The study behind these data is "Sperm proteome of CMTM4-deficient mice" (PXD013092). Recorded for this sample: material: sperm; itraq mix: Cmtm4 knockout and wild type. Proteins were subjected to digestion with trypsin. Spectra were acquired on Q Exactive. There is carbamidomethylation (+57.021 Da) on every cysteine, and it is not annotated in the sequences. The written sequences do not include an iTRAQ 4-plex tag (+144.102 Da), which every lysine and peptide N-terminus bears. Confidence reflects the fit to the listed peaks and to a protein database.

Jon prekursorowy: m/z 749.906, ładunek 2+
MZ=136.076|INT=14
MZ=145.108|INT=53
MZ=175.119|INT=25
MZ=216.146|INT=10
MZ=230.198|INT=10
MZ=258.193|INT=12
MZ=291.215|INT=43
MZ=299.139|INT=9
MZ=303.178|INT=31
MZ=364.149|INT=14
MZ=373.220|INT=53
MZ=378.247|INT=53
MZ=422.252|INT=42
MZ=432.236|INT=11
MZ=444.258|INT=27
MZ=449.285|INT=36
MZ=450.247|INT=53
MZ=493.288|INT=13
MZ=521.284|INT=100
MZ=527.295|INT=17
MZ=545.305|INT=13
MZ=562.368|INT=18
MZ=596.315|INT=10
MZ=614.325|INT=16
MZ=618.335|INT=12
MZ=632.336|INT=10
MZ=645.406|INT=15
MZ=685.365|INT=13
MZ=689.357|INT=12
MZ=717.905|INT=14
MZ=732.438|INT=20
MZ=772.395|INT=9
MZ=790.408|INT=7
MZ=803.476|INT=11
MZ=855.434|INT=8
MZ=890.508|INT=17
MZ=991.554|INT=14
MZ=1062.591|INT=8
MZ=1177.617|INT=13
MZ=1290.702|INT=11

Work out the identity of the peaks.
291.215  y1
378.247  y2
449.285  y3
562.368  y4
258.193  b1
373.220  b2
444.258  b3
545.305  b4
632.336  b5
790.408  b7
645.406  y5-64
732.438  y6-64
803.476  y7-64
890.508  y8-64
991.554  y9-64
1062.591  y10-64
1177.617  y11-64
527.295  b4-18
614.325  b5-18
685.365  b6-18
772.395  b7-18
230.198  a1
717.905  precursor-64(2+)
145.108  cleaved tag

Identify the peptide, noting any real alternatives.
IDATSASM(ox)LASK [0.99]

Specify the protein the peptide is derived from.
Protein disulfide-isomerase A4 (Pdia4, P08003), residues 113 to 124.

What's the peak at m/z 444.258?
m/z: 444.258 | Ion: b3 | Description: the first 3 residues (IDA), charge 1+

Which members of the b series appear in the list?
b1, b2, b3, b4, b5 and b7.

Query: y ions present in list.
y1, y2, y3 and y4.